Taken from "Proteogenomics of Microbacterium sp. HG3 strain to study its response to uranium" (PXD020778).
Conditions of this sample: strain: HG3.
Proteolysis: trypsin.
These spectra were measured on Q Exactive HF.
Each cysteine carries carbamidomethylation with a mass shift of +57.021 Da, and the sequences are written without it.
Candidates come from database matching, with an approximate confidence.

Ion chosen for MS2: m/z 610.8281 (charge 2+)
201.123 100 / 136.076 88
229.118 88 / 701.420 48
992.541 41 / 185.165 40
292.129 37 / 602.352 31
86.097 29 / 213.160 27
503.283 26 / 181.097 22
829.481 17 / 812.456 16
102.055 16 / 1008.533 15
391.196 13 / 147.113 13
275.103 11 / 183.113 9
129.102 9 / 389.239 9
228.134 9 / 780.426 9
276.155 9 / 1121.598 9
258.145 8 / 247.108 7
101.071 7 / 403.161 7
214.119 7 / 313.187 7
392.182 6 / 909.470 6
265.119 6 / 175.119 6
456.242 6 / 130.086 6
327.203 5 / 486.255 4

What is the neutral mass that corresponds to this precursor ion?
1219.642 Da; that is (m/z − 1.00728) times 2.

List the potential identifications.
* VEYQVVNLEK: 99%

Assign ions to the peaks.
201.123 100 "a2" / 136.076 88 "Imm-Y"
229.118 88 "b2" / 701.420 48 "y6"
992.541 41 "y8" / 185.165 40 "unassigned"
292.129 37 "internal YQ" / 602.352 31 "y5"
86.097 29 "Imm-L/I" / 213.160 27 "unassigned"
503.283 26 "y4" / 181.097 22 "unassigned"
829.481 17 "y7" / 812.456 16 "y7-17"
102.055 16 "Imm-E" / 1008.533 15 "unassigned"
391.196 13 "internal YQV" / 147.113 13 "y1"
275.103 11 "unassigned" / 183.113 9 "unassigned"
129.102 9 "y1-18" / 389.239 9 "y3"
228.134 9 "internal QV" / 780.426 9 "unassigned"
276.155 9 "y2" / 1121.598 9 "unassigned"
258.145 8 "y2-18" / 247.108 7 "unassigned"
101.071 7 "Imm-Q" / 403.161 7 "unassigned"
214.119 7 "internal VN" / 313.187 7 "internal VVN"
392.182 6 "b3" / 909.470 6 "unassigned"
265.119 6 "unassigned" / 175.119 6 "unassigned"
456.242 6 "internal VNLE" / 130.086 6 "y1-17"
327.203 5 "internal QVV" / 486.255 4 "y4-17"

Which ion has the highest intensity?
The ion at m/z 201.123 is a2, corresponding to the first 2 residues (VE), charge 1+, minus CO.